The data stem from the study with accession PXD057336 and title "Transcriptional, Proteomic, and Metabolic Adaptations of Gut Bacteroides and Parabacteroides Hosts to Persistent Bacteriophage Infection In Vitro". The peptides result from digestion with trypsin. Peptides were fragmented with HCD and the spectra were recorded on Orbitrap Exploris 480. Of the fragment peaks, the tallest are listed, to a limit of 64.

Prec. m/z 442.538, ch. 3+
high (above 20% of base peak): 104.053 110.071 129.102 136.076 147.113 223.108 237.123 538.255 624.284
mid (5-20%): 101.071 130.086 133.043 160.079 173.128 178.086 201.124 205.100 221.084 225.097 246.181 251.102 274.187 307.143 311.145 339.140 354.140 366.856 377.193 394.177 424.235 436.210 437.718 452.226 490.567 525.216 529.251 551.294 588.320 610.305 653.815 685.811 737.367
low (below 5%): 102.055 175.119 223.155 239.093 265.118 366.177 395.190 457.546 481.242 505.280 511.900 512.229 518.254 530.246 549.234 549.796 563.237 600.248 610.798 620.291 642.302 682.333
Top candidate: SYGGSHIVMSC(cam)K
Assignment confidence: high
Theoretical neutral mass: 1324.5904 Da | Bond coverage: 8 of 11 | Measured neutral mass: 1324.592 Da | Stretches of unproven order: S1-Y2, G3-S5
Fragment ions: 223.108: a2 | 104.053: imm M | 538.255: y10++ | 136.076: imm Y | 129.102: y1-H2O | 110.071: imm H | 147.113: y1 | 624.284: y5 | 130.086: y1-NH3 | 225.097: int SH | 737.367: y6 | 525.216: y4 | 394.177: y3 | 339.140: int GGSH | 437.718: y7++ | 529.251: y10-H2O++ | 307.143: y2 | 133.043: imm C(cam) | 251.102: b2